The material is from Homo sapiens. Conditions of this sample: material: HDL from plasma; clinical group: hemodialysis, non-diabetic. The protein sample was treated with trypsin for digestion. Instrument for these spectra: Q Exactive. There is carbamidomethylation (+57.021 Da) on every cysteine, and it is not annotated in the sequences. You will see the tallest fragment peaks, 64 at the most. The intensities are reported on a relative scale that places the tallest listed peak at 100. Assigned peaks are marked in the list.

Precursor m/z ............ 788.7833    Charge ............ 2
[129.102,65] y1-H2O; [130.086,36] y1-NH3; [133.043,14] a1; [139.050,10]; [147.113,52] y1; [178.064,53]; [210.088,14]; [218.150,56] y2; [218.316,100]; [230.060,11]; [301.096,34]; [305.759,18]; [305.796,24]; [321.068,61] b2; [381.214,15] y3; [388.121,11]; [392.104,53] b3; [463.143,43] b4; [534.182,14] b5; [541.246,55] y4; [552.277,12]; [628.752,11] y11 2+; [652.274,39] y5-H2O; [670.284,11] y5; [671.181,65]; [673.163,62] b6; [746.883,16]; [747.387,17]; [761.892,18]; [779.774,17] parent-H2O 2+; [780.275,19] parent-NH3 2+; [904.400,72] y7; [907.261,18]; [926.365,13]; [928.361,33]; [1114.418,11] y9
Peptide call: CCAAADPHECYAK with an aluminium ion in place of three protons (+23.958 Da) (unlocalised) (prob. 0.90)
Source protein: Albumin (ALB, P02768); Protein positions: 384-396; Measured neutral mass: 1575.552 Da